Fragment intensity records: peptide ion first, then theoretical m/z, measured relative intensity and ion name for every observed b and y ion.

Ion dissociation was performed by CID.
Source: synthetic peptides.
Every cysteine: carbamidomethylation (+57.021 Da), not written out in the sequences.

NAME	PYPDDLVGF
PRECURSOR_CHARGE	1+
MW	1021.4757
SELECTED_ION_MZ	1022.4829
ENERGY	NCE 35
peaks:
322.1761 | 1 <y_3>
358.1761 | 1 <b_3>
435.2602 | 1 <y_4>
473.2031 | 29 <b_4>
550.2871 | 1 <y_5>
588.2300 | 39 <b_5>
665.3141 | 1 <y_6>
701.3141 | 32 <b_6>
762.3668 | 100 <y_7>
800.3825 | 77 <b_7>
857.4039 | 16 <b_8>
925.4302 | 8 <y_8>
$$$$

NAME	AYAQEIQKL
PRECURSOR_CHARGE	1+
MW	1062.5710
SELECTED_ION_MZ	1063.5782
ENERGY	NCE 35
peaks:
306.1448 | 3 <b_3>
388.2554 | 9 <y_3>
434.2034 | 7 <b_4>
501.3395 | 34 <y_4>
563.2460 | 66 <b_5>
630.3821 | 13 <y_5>
676.3301 | 100 <b_6>
758.4407 | 12 <y_6>
804.3887 | 76 <b_7>
829.4778 | 50 <y_7>
932.4836 | 39 <b_8>
992.5411 | 5 <y_8>
$$$$

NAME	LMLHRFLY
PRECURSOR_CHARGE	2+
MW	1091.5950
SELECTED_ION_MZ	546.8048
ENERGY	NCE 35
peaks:
182.0812 | 3 <y_1>
245.1318 | 16 <b_2>
248.1410 | 1 <b_4^2>
295.1652 | 4 <y_2>
299.6710 | 1 <y_4^2>
326.1916 | 2 <b_5^2>
358.2159 | 2 <b_3>
368.2005 | 15 <y_5^2>
399.7258 | 32 <b_6^2>
424.7425 | 65 <y_6^2>
442.2336 | 55 <y_3>
456.2678 | 100 <b_7^2>
490.2628 | 24 <y_7^2>
495.2748 | 8 <b_4>
598.3348 | 21 <y_4>
651.3759 | 8 <b_5>
735.3937 | 42 <y_5>
798.4443 | 12 <b_6>
848.4777 | 42 <y_6>
911.5284 | 5 <b_7>
979.5182 | 2 <y_7>
$$$$

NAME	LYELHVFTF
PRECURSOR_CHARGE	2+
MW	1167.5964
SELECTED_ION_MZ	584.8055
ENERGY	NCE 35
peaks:
166.0863 | 6 <y_1>
267.1339 | 51 <y_2>
277.1547 | 29 <b_2>
378.2080 | 1 <b_6^2>
406.1973 | 9 <b_3>
414.2024 | 9 <y_3>
446.7318 | 1 <y_7^2>
451.7422 | 2 <b_7^2>
502.2660 | 25 <b_8^2>
513.2708 | 7 <y_4>
519.2813 | 5 <b_4>
528.2635 | 4 <y_8^2>
650.3297 | 11 <y_5>
656.3402 | 21 <b_5>
755.4086 | 29 <b_6>
763.4138 | 19 <y_6>
892.4564 | 78 <y_7>
902.4771 | 100 <b_7>
1003.5247 | 79 <b_8>
1055.5197 | 8 <y_8>
$$$$

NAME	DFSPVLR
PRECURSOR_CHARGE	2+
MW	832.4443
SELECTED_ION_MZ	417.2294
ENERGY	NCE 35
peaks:
263.1026 | 3 <b_2>
288.2030 | 9 <y_2>
350.1347 | 44 <b_3>
359.7159 | 2 <y_6^2>
387.2714 | 6 <y_3>
447.1874 | 1 <b_4>
484.3242 | 88 <y_4>
546.2559 | 1 <b_5>
571.3562 | 100 <y_5>
659.3399 | 2 <b_6>
718.4246 | 1 <y_6>
$$$$

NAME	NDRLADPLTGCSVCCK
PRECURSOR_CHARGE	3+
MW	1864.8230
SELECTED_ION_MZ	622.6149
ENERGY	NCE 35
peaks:
230.0771 | 1 <b_2>
283.6249 | 1 <y_4^2>
285.6534 | 1 <b_5^2>
307.1435 | 10 <y_2>
327.1409 | 1 <y_5^2>
343.1668 | 2 <b_6^2>
386.1783 | 1 <b_3>
391.6932 | 13 <b_7^2>
407.1562 | 8 <y_6^2>
435.6670 | 18 <y_7^2>
448.2352 | 44 <b_8^2>
467.1741 | 51 <y_3>
486.1908 | 73 <y_8^2>
498.7591 | 100 <b_9^2>
499.2623 | 100 <b_4>
527.2698 | 30 <b_10^2>
542.7328 | 1 <y_9^2>
566.2425 | 21 <y_4>
570.2994 | 10 <b_5>
591.2592 | 35 <y_10^2>
607.2852 | 43 <b_11^2>
648.7727 | 15 <y_11^2>
650.8011 | 22 <b_12^2>
653.2745 | 34 <y_5>
684.2913 | 1 <y_12^2>
685.3264 | 82 <b_6>
700.3354 | 49 <b_13^2>
740.8333 | 2 <y_13^2>
780.3507 | 30 <b_14^2>
782.3792 | 10 <b_7>
813.3052 | 28 <y_6>
860.3660 | 38 <b_15^2>
870.3267 | 58 <y_7>
876.3973 | 1 <y_15^2>
895.4632 | 41 <b_8>
971.3743 | 46 <y_8>
996.5109 | 10 <b_9>
1053.5323 | 3 <b_10>
1084.4584 | 1 <y_9>
1181.5111 | 1 <y_10>
1213.5630 | 1 <b_11>
1296.5381 | 1 <y_11>
1399.6635 | 1 <b_13>
$$$$

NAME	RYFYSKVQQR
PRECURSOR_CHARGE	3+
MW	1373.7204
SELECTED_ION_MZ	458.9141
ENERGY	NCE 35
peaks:
152.0924 | 1 <y_2^2>
175.1190 | 7 <y_1>
216.1217 | 8 <y_3^2>
234.1237 | 1 <b_3^2>
265.6559 | 10 <y_4^2>
303.1775 | 16 <y_2>
315.6554 | 1 <b_4^2>
320.1717 | 4 <b_2>
329.7034 | 12 <y_5^2>
359.1714 | 1 <b_5^2>
373.2194 | 10 <y_6^2>
423.2189 | 5 <b_6^2>
431.2361 | 81 <y_3>
454.7511 | 1 <y_7^2>
467.2401 | 20 <b_3>
472.7531 | 21 <b_7^2>
528.2853 | 5 <y_8^2>
530.3045 | 100 <y_4>
536.7823 | 2 <b_8^2>
600.8116 | 3 <b_9^2>
609.8170 | 13 <y_9^2>
630.3035 | 34 <b_4>
658.3995 | 19 <y_5>
717.3355 | 42 <b_5>
745.4315 | 8 <y_6>
845.4304 | 16 <b_6>
908.4948 | 1 <y_7>
944.4988 | 1 <b_7>
1055.5632 | 1 <y_8>
1072.5575 | 1 <b_8>
$$$$

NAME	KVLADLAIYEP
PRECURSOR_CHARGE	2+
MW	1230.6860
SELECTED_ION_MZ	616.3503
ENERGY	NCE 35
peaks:
228.1707 | 2 <b_2>
245.1132 | 6 <y_2>
264.1630 | 1 <b_5^2>
341.2547 | 2 <b_3>
356.2236 | 1 <b_7^2>
408.1765 | 11 <y_3>
412.2918 | 4 <b_4>
494.2973 | 6 <b_9^2>
521.2606 | 9 <y_4>
527.3188 | 6 <b_5>
558.8186 | 44 <b_10^2>
592.2977 | 6 <y_5>
640.4028 | 7 <b_6>
705.3818 | 6 <y_6>
711.4399 | 16 <b_7>
820.4087 | 2 <y_7>
824.5240 | 61 <b_8>
891.4458 | 2 <y_8>
987.5873 | 34 <b_9>
1004.5299 | 3 <y_9>
1103.5983 | 1 <y_10>
1116.6299 | 100 <b_10>
$$$$

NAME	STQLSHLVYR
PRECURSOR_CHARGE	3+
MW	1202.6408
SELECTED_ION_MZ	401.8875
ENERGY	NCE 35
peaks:
169.5948 | 1 <y_2^2>
175.1190 | 2 <y_1>
189.0870 | 17 <b_2>
219.1290 | 1 <y_3^2>
275.6710 | 3 <y_4^2>
317.1456 | 3 <b_3>
327.6639 | 2 <b_6^2>
338.1823 | 6 <y_2>
344.2005 | 6 <y_5^2>
384.2060 | 9 <b_7^2>
387.7165 | 24 <y_6^2>
430.2296 | 3 <b_4>
433.7402 | 2 <b_8^2>
437.2507 | 8 <y_3>
444.2585 | 31 <y_7^2>
508.2878 | 100 <y_8^2>
515.2719 | 1 <b_9^2>
517.2617 | 1 <b_5>
550.3348 | 9 <y_4>
558.8116 | 4 <y_9^2>
654.3206 | 1 <b_6>
687.3937 | 1 <y_5>
767.4046 | 1 <b_7>
774.4257 | 1 <y_6>
866.4730 | 1 <b_8>
887.5098 | 1 <y_7>
$$$$

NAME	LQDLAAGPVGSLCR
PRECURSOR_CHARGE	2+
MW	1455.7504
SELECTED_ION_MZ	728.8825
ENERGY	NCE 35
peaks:
242.1499 | 4 <b_2>
335.1496 | 3 <y_2>
357.1768 | 13 <b_3>
394.7078 | 1 <y_7^2>
423.2185 | 1 <y_8^2>
448.2337 | 4 <y_3>
458.7371 | 1 <y_9^2>
470.2609 | 8 <b_4>
494.2556 | 1 <y_10^2>
535.2657 | 7 <y_4>
541.2980 | 17 <b_5>
550.7977 | 1 <y_11^2>
592.2872 | 31 <y_5>
608.3112 | 3 <y_12^2>
612.3351 | 23 <b_6>
669.3566 | 17 <b_7>
672.3405 | 3 <y_13^2>
691.3556 | 2 <y_6>
766.4094 | 1 <b_8>
788.4083 | 44 <y_7>
845.4298 | 100 <y_8>
865.4778 | 19 <b_9>
916.4669 | 69 <y_9>
922.4993 | 4 <b_10>
987.5040 | 44 <y_10>
1009.5313 | 3 <b_11>
1100.5881 | 8 <y_11>
1122.6154 | 3 <b_12>
1215.6150 | 22 <y_12>
1282.6460 | 4 <b_13>
$$$$